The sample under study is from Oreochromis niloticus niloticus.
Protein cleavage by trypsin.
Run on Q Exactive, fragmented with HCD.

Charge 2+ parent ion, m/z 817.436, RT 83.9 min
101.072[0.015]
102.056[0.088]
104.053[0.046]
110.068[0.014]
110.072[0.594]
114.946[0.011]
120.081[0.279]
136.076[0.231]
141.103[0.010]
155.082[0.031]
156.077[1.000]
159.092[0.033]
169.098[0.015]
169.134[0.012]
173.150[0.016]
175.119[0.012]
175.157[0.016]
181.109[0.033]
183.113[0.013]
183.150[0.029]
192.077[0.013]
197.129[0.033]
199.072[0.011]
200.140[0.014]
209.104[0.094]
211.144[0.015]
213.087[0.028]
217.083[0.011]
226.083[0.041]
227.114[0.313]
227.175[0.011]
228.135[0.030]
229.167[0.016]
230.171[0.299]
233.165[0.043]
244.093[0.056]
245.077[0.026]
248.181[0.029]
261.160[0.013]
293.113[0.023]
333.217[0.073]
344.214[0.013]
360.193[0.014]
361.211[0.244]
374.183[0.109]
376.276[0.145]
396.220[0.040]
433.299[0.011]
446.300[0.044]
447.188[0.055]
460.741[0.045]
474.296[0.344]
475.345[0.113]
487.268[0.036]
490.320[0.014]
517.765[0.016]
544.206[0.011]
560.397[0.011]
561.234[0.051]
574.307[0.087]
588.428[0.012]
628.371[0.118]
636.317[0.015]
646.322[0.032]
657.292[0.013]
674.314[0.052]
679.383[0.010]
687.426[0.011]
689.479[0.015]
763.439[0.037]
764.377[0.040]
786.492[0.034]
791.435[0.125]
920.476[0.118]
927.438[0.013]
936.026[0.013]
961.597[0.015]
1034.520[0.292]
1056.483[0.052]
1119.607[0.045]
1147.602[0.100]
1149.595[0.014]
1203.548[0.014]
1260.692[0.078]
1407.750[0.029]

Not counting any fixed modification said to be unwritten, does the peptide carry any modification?
Yes, as follows: a TMT 6/10/11-plex tag on the N-terminus.

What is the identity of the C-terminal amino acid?
H = histidine.

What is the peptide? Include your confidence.
[TMT6plex]-MLPGYENLLFAH
Confidence: very strong, 99%

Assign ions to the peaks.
[(102.056, "imm E"), (104.053, "imm M"), (110.072, "imm H"), (120.081, "imm F"), (136.076, "imm Y"), (155.082, "internal PG"), (156.077, "y1"), (183.150, "internal LP-CO"), (200.140, "internal NL-CO"), (209.104, "y2-H2O"), (211.144, "internal LP"), (226.083, "internal EN-H2O"), (227.114, "y2"), (227.175, "internal LL"), (228.135, "internal NL"), (230.171, "tag ion"), (233.165, "internal LF-CO"), (244.093, "internal EN"), (261.160, "internal LF"), (293.113, "internal YE"), (333.217, "a1"), (361.211, "b1"), (374.183, "y3"), (446.300, "a2"), (447.188, "internal PGYE"), (474.296, "b2"), (487.268, "y4"), (561.234, "internal PGYEN"), (628.371, "b4"), (674.314, "internal PGYENL"), (763.439, "a5"), (791.435, "b5"), (920.476, "b6"), (1034.520, "b7"), (1119.607, "a8"), (1147.602, "b8"), (1260.692, "b9"), (1407.750, "b10")]

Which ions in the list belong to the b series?
b1, b2, b4, b5, b6, b7, b8, b9 and b10.

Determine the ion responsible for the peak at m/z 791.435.
The signal at m/z 791.435 corresponds to b5, namely the first 5 residues (MLPGY), charge 1+.

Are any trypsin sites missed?
Missed sites: 0.